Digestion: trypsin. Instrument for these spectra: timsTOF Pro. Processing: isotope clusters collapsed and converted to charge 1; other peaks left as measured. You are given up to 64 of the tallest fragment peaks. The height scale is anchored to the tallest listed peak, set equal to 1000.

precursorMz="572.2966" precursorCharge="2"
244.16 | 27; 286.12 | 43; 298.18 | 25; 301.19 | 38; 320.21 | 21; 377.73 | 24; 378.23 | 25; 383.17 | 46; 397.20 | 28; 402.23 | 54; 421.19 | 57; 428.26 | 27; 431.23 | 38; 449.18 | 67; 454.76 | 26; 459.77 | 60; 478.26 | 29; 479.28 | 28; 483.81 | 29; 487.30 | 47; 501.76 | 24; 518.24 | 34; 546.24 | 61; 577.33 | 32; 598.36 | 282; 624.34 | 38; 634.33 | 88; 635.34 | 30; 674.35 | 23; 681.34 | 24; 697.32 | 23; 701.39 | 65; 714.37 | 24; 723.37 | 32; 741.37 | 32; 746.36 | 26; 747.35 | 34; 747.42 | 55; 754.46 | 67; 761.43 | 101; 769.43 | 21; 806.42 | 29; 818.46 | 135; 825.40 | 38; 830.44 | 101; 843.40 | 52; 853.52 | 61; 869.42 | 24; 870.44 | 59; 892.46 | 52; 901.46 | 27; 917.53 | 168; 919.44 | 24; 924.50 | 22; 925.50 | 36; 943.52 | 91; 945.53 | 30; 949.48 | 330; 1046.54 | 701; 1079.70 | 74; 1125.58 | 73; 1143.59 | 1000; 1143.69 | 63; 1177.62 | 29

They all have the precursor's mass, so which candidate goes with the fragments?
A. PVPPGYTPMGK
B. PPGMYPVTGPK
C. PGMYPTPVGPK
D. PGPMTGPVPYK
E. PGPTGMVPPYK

Final answer: B, PPGMYPVTGPK.

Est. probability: 99%
Peak identities:
244.16 y2+
286.12 int(PGM)
298.18 int(PVT)
301.19 y3+
383.17 b4+
402.23 y4+
449.18 int(PGMY)
518.24 a5+
546.24 b5+
598.36 y6+
761.43 y7+
825.40 b8-H2O+
843.40 b8+
892.46 y8+
949.48 y9+
1046.54 y10+
1143.59 prec+